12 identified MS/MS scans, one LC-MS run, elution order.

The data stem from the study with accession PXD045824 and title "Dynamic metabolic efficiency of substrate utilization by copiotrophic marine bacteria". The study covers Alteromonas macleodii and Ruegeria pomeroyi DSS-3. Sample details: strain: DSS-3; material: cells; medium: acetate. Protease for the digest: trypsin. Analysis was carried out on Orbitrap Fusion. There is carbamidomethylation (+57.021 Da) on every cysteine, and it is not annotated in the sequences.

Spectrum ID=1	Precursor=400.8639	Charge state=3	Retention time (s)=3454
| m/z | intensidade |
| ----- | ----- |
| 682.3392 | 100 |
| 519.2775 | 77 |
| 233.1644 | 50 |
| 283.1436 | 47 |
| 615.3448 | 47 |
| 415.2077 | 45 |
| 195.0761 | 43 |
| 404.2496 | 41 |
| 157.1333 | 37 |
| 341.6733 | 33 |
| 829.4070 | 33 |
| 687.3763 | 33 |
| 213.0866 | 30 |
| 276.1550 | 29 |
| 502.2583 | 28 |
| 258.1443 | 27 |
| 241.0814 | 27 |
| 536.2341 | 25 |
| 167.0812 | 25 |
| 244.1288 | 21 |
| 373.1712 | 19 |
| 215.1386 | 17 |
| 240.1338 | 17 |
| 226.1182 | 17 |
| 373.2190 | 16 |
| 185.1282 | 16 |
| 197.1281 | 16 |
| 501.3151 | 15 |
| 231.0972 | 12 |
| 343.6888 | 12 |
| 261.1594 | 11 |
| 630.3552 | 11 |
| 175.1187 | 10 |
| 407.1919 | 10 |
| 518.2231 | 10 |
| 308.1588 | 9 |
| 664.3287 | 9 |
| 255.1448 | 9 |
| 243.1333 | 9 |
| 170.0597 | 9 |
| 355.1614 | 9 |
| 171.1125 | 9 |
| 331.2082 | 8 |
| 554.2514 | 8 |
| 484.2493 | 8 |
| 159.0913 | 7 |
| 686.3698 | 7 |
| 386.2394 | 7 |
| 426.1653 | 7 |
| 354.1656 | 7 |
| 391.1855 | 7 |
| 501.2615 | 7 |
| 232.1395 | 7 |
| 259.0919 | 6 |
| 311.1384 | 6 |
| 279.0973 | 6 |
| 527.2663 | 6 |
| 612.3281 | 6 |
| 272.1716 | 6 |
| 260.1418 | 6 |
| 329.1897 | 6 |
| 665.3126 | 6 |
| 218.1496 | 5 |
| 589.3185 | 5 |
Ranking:
* EELFYDKEK 0.99
What each peak is:
  215.1386 EL-CO internal
  231.0972 a2
  233.1644 LF-CO internal
  241.0814 b2-H2O
  243.1333 EL internal
  244.1288 DK internal
  258.1443 y2-H2O
  259.0919 b2
  260.1418 y4++
  261.1594 LF internal
  276.1550 y2
  279.0973 YD internal
  283.1436 FY-CO internal
  311.1384 FY internal
  341.6733 y5++
  354.1656 b3-H2O
  355.1614 DKE-H2O internal
  373.1712 DKE internal
  386.2394 y3-H2O
  404.2496 y3
  407.1919 YDK internal
  415.2077 y6++
  426.1653 FYD internal
  501.2615 y4-H2O
  519.2775 y4
  527.2663 y8-H2O++
  536.2341 YDKE internal
  664.3287 y5-H2O
  665.3126 y5-NH3
  682.3392 y5
  829.4070 y6
Likely co-fragmented peptide: LGEGLVGR (2+, m/z 400.73): b2 171.1125, y1 175.1187, y2 232.1395, y3 331.2082, y5 501.3151, y6 630.3552, y7 687.3763

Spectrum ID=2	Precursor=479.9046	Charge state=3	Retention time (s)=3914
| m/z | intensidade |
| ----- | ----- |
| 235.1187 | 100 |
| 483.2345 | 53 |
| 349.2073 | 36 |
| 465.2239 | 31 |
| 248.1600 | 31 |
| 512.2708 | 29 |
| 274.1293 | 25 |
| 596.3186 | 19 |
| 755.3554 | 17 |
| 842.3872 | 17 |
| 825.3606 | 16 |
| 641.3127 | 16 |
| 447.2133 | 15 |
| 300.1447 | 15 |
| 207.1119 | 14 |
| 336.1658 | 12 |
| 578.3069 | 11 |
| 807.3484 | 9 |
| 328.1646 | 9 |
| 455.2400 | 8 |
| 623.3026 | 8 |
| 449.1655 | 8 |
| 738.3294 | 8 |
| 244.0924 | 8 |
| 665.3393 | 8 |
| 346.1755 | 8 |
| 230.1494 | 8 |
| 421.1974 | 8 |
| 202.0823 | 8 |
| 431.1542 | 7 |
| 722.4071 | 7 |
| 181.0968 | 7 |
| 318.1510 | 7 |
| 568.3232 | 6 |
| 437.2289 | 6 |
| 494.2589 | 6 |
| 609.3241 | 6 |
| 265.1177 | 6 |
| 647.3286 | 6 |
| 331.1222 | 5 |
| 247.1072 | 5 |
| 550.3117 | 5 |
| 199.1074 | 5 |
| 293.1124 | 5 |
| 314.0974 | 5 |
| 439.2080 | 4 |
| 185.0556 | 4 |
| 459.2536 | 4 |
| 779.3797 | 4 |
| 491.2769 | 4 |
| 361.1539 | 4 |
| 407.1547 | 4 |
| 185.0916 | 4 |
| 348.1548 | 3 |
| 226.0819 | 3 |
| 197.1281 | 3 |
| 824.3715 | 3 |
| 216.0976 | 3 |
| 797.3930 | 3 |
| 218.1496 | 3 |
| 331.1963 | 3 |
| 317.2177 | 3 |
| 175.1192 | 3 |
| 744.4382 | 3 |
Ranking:
* HPTFLSNEYTTK 0.99
What each peak is:
  181.0968 PT-H2O internal
  199.1074 PT internal
  202.0823 SN internal
  216.0976 NE-CO internal
  226.0819 NE-H2O internal
  230.1494 y2-H2O
  235.1187 b2
  244.0924 NE internal
  247.1072 YT-H2O internal
  248.1600 y2
  265.1177 YT internal
  293.1124 EY internal
  328.1646 PTF-H2O internal
  331.1222 SNE internal
  331.1963 y3-H2O
  336.1658 b3
  346.1755 PTF internal
  349.2073 y3
  407.1547 NEY internal
  455.2400 a4
  465.2239 b4-H2O
  483.2345 b4
  494.2589 y4-H2O
  512.2708 y4
  568.3232 a5
  578.3069 b5-H2O
  596.3186 b5
  623.3026 y5-H2O
  641.3127 y5
  665.3393 b6-H2O
  738.3294 y6-NH3
  755.3554 y6
  779.3797 b7-H2O
  797.3930 b7
  824.3715 y7-H2O
  825.3606 y7-NH3
  842.3872 y7

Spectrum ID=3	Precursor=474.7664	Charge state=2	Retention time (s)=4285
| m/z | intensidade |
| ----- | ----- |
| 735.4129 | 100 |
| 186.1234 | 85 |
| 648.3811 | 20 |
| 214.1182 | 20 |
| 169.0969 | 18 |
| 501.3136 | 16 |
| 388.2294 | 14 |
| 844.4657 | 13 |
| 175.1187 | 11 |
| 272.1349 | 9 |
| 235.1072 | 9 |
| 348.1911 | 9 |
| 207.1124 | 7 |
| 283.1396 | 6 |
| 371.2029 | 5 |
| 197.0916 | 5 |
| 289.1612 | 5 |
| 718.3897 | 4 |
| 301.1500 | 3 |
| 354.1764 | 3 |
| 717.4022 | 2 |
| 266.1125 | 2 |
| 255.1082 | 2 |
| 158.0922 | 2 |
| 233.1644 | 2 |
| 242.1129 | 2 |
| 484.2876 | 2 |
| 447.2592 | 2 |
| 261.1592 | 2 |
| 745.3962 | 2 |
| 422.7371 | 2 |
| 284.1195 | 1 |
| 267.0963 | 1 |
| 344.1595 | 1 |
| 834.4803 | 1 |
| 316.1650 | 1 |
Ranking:
* NVSFIVNR 0.99
What each peak is:
  158.0922 y1-NH3
  175.1187 y1
  186.1234 a2
  197.0916 b2-NH3
  207.1124 SF-CO internal
  214.1182 b2
  233.1644 FI-CO internal
  235.1072 SF internal
  261.1592 FI internal
  272.1349 y2-NH3
  283.1396 b3-H2O
  289.1612 y2
  301.1500 b3
  348.1911 SFI internal
  371.2029 y3-NH3
  388.2294 y3
  447.2592 VSFI internal
  484.2876 y4-NH3
  501.3136 y4
  648.3811 y5
  717.4022 y6-H2O
  718.3897 y6-NH3
  735.4129 y6
  834.4803 y7

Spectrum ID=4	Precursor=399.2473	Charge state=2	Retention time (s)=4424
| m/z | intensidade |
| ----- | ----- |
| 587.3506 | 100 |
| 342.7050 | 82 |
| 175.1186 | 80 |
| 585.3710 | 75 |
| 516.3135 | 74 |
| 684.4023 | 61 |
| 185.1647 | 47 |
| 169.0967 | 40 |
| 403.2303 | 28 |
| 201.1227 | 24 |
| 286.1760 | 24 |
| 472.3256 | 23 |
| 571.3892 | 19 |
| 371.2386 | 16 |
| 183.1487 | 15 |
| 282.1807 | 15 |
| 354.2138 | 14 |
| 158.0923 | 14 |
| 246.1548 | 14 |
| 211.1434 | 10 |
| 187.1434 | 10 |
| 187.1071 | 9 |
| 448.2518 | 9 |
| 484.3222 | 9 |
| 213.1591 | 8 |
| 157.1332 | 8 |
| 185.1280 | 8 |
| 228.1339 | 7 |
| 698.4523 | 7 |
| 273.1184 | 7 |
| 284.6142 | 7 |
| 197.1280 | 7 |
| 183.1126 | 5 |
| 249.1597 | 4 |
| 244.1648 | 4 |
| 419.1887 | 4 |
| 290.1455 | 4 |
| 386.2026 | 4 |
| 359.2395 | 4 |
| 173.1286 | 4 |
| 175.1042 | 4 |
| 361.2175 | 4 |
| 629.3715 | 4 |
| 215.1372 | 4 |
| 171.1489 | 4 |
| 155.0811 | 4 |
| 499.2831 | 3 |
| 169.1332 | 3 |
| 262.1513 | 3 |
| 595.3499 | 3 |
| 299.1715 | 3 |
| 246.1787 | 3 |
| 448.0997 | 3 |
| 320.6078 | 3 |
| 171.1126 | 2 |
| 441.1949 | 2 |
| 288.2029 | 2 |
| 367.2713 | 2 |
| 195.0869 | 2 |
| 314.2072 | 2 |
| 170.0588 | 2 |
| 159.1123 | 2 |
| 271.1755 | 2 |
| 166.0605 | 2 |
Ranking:
* IPALLDR 0.99
What each peak is:
  157.1332 AL-CO internal
  158.0923 y1-NH3
  169.0967 PA internal
  175.1186 y1
  183.1487 a2
  185.1280 AL internal
  211.1434 b2
  273.1184 y2-NH3
  282.1807 b3
  290.1455 y2
  342.7050 y6++
  386.2026 y3-NH3
  403.2303 y3
  499.2831 y4-NH3
  516.3135 y4
  587.3506 y5
  684.4023 y6

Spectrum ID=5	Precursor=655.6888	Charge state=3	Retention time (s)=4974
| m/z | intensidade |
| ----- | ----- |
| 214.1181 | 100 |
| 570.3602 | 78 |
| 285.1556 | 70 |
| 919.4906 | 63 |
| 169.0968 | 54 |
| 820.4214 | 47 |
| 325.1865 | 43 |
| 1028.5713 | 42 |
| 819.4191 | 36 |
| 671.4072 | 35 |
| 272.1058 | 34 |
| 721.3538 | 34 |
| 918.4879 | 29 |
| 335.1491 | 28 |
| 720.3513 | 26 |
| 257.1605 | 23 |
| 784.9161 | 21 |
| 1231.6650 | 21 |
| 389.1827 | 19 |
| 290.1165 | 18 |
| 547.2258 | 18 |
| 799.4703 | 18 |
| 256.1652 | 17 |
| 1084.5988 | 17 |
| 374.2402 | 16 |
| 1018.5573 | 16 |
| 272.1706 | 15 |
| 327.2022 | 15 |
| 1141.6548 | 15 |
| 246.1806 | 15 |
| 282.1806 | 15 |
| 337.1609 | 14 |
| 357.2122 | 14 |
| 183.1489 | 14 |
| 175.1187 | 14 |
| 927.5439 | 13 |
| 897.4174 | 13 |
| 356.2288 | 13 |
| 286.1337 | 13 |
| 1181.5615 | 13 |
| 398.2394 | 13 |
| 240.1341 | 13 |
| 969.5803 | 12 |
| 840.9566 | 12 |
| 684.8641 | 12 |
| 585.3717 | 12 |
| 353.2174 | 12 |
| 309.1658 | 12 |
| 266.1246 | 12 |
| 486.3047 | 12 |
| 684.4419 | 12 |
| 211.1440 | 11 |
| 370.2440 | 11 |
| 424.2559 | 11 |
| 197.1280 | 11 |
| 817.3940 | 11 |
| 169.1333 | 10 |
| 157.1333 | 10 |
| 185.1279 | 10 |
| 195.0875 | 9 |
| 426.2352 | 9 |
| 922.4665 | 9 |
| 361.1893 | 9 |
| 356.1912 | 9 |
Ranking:
* AAAAIAAGHFDGQITPVQVK 0.99
What each peak is:
  214.1181 b3
  246.1806 y2
  256.1652 AAI internal
  257.1605 a4
  266.1246 AGH internal
  285.1556 b4
  325.1865 PVQ internal
  327.2022 y6-H2O++
  337.1609 AAGH internal
  356.2288 y3-H2O
  357.2122 y3-NH3
  370.2440 a5
  374.2402 y3
  398.2394 b5
  424.2559 PVQV internal
  426.2352 TPVQ internal
  570.3602 y5
  671.4072 y6
  684.8641 y12++
  840.9566 y16++
  969.5803 y9
  1084.5988 y10
  1181.5615 b13
  1231.6650 y11

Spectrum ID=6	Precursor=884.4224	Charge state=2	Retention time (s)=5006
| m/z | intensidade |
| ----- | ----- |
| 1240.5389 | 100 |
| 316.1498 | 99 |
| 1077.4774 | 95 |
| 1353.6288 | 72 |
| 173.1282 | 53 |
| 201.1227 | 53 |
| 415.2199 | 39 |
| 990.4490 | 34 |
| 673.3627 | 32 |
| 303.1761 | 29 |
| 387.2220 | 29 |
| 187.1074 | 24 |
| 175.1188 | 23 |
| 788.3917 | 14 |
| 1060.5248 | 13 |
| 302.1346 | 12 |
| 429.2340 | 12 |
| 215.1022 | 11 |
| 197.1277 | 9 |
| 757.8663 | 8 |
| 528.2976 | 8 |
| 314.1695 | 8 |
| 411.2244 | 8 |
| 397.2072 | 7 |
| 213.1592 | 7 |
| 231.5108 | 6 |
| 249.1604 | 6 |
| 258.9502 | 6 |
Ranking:
* TVDVLYSSDDQLEGAR 0.99
What each peak is:
  173.1282 a2
  175.1188 y1
  187.1074 VD-CO internal
  201.1227 b2
  213.1592 VL internal
  215.1022 VD internal
  303.1761 y3
  314.1695 VDV internal
  316.1498 b3
  387.2220 a4
  397.2072 b4-H2O
  415.2199 b4
  528.2976 b5
  673.3627 y6
  788.3917 y7
  990.4490 y9
  1077.4774 y10
  1240.5389 y11
  1353.6288 y12

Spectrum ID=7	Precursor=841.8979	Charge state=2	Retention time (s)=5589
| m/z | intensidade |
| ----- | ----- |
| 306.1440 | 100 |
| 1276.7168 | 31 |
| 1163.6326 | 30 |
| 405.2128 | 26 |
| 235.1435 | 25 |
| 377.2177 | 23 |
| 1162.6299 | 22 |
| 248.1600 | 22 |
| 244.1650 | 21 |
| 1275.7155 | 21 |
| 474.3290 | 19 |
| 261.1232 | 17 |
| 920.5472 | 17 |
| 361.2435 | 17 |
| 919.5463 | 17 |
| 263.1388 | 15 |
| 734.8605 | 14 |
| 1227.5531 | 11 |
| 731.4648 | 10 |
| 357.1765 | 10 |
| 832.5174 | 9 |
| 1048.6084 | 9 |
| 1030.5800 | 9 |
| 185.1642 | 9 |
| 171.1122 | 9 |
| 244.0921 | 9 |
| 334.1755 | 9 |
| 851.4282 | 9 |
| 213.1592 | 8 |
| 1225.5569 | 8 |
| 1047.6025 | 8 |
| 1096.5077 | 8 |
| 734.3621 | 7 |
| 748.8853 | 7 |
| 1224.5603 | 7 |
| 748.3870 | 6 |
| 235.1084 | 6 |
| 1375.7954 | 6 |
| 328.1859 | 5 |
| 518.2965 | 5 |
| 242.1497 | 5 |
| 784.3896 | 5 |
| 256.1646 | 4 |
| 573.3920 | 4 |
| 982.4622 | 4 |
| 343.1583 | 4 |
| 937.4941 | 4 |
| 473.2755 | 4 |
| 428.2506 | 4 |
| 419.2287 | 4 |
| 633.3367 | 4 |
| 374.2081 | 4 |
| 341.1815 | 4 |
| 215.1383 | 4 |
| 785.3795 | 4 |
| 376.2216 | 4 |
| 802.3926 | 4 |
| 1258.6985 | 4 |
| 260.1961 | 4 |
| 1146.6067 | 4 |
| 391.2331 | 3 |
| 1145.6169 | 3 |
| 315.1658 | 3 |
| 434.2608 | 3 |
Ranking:
* LGADVMNMSMQASSIK 0.90
What each peak is:
  171.1122 b2
  242.1497 b3
  260.1961 y2
  357.1765 b4
  434.2608 y4
  851.4282 y8
  982.4622 y9
  1096.5077 y10
  1227.5531 y11
Likely co-fragmented peptide: AAYVLDQSTGTVLLTK (2+, m/z 840.46): y2 248.1600, b3 306.1440, y3 361.2435, b4 405.2128, y4 474.3290, b5 518.2965, y5 573.3920, y7 731.4648, y8 832.5174, y9 919.5463, y10 1047.6025, y11 1162.6299, y12 1275.7155

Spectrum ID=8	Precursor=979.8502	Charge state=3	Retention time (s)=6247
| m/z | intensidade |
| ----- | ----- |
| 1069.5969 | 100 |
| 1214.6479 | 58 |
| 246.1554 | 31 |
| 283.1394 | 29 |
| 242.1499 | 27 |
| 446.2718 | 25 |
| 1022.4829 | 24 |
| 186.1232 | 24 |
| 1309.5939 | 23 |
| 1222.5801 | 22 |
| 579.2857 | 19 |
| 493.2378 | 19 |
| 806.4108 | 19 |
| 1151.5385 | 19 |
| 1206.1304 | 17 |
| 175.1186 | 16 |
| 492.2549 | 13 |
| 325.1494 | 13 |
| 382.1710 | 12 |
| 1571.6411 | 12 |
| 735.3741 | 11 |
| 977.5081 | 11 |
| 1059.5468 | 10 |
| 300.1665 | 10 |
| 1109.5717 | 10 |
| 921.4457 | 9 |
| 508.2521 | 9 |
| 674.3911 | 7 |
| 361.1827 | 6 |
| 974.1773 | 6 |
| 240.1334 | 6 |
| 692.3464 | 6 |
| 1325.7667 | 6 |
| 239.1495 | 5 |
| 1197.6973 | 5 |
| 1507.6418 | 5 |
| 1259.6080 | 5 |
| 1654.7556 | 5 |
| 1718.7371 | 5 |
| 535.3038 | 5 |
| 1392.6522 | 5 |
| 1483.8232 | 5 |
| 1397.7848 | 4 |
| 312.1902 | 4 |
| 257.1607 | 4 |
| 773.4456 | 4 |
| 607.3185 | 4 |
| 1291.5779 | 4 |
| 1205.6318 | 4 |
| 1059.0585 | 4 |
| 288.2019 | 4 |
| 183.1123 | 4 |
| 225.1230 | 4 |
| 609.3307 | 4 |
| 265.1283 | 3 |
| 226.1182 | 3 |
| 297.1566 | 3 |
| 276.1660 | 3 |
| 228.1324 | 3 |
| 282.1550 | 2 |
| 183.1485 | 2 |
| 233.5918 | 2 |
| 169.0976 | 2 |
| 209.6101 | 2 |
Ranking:
* (pyro)-QVNGKPLTYLDNGASAQKPQAVIDAVTR 0.99
What each peak is:
  175.1186 y1
  183.1123 a2
  186.1232 GK internal
  226.1182 PQ internal
  257.1607 QK internal
  276.1660 y2
  297.1566 a3
  300.1665 NGK internal
  312.1902 PLT internal
  325.1494 b3
  382.1710 b4
  446.2718 y4
  492.2549 b5-H2O
  493.2378 b5-NH3
  535.3038 y10++
  607.3185 b6
  674.3911 y6
  692.3464 b13++
  773.4456 y7
  974.1773 precursor-NH3+++
  977.5081 y19++
  1059.0585 y20++
  1069.5969 y10
  1109.5717 y21++
  1197.6973 y11
  1205.6318 y23-H2O++
  1206.1304 y23-NH3++
  1214.6479 y23++
  1325.7667 y12
  1483.8232 y14
Likely co-fragmented peptide: LQFDM(ox)SAETDAGVAFDAR (2+, m/z 980.44): b2 242.1499, y2 246.1554, y3 361.1827, y4 508.2521, y5 579.2857, y7 735.3741, y8 806.4108, y9 921.4457, y10 1022.4829, y13 1309.5939, y16 1718.7371

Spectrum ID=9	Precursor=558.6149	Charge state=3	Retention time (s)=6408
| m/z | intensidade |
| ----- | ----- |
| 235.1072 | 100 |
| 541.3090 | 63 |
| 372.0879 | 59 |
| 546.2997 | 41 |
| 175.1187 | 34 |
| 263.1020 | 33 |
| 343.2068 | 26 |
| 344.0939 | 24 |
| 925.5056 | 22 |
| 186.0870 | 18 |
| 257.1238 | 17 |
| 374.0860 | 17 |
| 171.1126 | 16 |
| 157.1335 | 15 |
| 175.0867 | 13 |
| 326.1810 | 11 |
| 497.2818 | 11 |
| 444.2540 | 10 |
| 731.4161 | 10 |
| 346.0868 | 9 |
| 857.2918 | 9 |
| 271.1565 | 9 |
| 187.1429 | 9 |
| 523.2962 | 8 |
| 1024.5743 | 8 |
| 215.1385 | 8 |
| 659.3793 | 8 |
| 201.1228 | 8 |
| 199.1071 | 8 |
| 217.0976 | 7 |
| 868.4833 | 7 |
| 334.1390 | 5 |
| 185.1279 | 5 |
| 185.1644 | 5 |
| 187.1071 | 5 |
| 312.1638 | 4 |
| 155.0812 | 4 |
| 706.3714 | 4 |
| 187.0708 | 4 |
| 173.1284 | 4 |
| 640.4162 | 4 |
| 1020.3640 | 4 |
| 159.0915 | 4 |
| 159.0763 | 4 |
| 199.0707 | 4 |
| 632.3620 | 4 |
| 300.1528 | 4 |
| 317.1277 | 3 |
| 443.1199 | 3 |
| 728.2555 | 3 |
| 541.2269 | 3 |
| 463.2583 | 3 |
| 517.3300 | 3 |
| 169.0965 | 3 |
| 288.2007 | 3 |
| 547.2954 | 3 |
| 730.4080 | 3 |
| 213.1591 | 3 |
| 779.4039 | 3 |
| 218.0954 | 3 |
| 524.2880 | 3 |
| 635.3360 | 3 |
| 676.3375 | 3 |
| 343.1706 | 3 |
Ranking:
* DFAANMVGHVDLSGIK 0.99
What each peak is:
  235.1072 a2
  257.1238 AAN internal
  263.1020 b2
  317.1277 ANM internal
  334.1390 b3
  463.2583 y9++
  517.3300 y5
  632.3620 y6
  635.3360 y12++
  706.3714 y14++
  731.4161 y7
  868.4833 y8
  925.5056 y9
  1024.5743 y10

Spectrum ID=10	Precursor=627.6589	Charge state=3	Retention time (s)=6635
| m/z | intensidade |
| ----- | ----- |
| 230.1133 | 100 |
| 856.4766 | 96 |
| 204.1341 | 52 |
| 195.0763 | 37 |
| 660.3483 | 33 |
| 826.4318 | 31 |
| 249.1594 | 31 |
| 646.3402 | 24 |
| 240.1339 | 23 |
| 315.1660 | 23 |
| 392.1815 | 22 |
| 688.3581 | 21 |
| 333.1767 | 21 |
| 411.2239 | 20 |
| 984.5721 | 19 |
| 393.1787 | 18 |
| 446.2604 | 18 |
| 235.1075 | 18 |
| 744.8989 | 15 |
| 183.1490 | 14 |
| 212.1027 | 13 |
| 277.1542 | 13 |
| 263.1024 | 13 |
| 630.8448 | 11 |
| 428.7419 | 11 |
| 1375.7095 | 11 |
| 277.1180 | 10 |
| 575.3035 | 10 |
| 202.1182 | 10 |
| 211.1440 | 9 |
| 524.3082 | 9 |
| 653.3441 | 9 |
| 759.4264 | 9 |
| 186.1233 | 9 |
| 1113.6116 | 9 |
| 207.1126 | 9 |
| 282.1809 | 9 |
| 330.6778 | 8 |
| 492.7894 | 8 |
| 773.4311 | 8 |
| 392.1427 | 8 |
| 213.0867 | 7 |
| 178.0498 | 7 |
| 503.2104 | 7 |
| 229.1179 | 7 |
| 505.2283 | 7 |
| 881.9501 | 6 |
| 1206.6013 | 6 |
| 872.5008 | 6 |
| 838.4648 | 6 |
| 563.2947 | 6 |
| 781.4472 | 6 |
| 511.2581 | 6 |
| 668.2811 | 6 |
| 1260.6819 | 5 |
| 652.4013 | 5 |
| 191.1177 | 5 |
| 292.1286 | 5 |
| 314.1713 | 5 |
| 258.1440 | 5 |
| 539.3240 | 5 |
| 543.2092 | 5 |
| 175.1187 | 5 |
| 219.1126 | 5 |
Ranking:
* TQYLDFEKPLAEIEGK 0.99
What each peak is:
  183.1490 PL-CO internal
  186.1233 y2-H2O
  202.1182 a2
  204.1341 y2
  211.1440 PL internal
  212.1027 b2-H2O
  213.0867 b2-NH3
  229.1179 LD internal
  230.1133 b2
  235.1075 DF-CO internal
  240.1339 EK-H2O internal
  249.1594 YL-CO internal
  258.1440 EK internal
  263.1024 DF internal
  277.1180 FE internal
  277.1542 YL internal
  282.1809 PLA internal
  292.1286 QY internal
  314.1713 LAE internal
  315.1660 y3-H2O
  333.1767 y3
  392.1427 DFE internal
  392.1815 YLD internal
  393.1787 b3
  411.2239 PLAE internal
  428.7419 y8++
  446.2604 y4
  492.7894 y9++
  505.2283 LDFE internal
  524.3082 PLAEI internal
  575.3035 y5
  630.8448 y11++
  646.3402 y6
  688.3581 y12++
  744.8989 y13++
  759.4264 y7
  826.4318 y14++
  838.4648 y8-H2O
  856.4766 y8
  881.9501 y15-NH3++
  984.5721 y9
  1113.6116 y10
  1260.6819 y11
  1375.7095 y12

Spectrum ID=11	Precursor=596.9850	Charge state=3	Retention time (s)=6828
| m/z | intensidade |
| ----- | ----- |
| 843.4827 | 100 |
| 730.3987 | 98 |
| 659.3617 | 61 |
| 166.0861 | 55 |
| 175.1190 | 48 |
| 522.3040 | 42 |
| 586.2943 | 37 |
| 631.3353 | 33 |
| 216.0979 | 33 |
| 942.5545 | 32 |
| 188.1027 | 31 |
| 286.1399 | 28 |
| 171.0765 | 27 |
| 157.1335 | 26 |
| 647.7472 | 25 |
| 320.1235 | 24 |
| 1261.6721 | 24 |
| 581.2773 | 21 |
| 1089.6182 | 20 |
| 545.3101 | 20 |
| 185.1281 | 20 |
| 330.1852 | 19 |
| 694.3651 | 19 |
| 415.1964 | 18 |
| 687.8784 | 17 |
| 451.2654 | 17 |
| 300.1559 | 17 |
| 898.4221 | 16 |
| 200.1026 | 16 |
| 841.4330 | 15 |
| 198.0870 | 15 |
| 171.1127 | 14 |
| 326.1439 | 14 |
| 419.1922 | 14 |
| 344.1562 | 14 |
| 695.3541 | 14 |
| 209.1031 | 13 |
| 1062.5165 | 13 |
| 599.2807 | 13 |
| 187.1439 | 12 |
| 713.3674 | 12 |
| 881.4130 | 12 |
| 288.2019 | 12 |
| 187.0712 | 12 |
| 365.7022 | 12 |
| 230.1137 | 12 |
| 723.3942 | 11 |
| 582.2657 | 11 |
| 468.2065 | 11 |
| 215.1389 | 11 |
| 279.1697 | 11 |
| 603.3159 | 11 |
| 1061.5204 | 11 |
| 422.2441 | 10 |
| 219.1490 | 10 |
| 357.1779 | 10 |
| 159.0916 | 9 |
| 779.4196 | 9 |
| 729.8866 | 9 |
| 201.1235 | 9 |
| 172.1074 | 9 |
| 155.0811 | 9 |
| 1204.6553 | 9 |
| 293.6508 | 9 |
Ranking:
* NTQALGDFVLAHAYLR 0.99
What each peak is:
  157.1335 AL-CO internal
  171.1127 LG internal
  172.1074 QA-CO internal
  175.1190 y1
  185.1281 AL internal
  188.1027 a2
  198.0870 b2-H2O
  200.1026 QA internal
  209.1031 AH internal
  216.0979 b2
  230.1137 TQ internal
  286.1399 LGD internal
  288.2019 y2
  320.1235 GDF internal
  326.1439 b3-H2O
  330.1852 y5++
  344.1562 b3
  357.1779 ALGD internal
  365.7022 y6++
  415.1964 b4
  419.1922 GDFV internal
  422.2441 y7++
  451.2654 y3
  522.3040 y4
  545.3101 y9++
  631.3353 y11++
  659.3617 y5
  687.8784 y12++
  713.3674 y6-NH3
  723.3942 y13++
  730.3987 y6
  843.4827 y7
  942.5545 y8
  1089.6182 y9
  1204.6553 y10
  1261.6721 y11

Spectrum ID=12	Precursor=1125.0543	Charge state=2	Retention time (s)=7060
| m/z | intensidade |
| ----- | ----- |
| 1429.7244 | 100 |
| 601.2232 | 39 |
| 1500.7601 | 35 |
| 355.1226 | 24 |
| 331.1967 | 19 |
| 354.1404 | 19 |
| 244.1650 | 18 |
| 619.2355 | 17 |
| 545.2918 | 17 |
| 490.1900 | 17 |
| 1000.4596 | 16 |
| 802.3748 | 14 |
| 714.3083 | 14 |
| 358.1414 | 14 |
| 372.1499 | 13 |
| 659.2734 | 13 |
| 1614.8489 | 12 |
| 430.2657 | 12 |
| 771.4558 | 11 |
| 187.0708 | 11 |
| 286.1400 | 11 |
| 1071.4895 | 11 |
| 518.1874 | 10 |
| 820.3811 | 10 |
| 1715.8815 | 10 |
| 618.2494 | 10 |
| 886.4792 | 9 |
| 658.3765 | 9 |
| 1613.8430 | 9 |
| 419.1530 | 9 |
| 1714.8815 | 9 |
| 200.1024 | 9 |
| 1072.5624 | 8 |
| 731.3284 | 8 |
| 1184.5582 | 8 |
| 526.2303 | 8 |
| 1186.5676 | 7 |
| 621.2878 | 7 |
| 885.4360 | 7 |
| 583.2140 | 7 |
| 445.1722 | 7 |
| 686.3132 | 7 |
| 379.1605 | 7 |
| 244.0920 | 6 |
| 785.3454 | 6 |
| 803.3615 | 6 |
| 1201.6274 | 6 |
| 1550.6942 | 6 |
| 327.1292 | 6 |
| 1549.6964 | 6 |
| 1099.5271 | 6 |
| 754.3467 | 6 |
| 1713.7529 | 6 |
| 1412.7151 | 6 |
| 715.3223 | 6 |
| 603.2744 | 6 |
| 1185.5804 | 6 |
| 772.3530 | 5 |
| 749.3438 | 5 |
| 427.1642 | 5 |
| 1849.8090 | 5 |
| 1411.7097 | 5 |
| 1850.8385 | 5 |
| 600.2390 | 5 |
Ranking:
* QAGDYTLAPMESVDLIDVSPK 0.99
What each peak is:
  200.1024 b2
  244.0920 AGD internal
  244.1650 y2
  331.1967 y3
  354.1404 b4-H2O
  355.1226 b4-NH3
  358.1414 PME internal
  372.1499 b4
  430.2657 y4
  445.1722 PMES internal
  518.1874 b5-NH3
  545.2918 y5
  618.2494 b6-H2O
  619.2355 b6-NH3
  658.3765 y6
  659.2734 PMESVD internal
  731.3284 b7-H2O
  749.3438 b7
  771.4558 y7
  802.3748 b8-H2O
  803.3615 b8-NH3
  820.3811 b8
  886.4792 y8
  1201.6274 y11
  1411.7097 y13-H2O
  1412.7151 y13-H2O iso1
  1429.7244 y13
  1500.7601 y14
  1613.8430 y15
  1614.8489 y15 iso1
  1714.8815 y16
  1715.8815 y16 iso1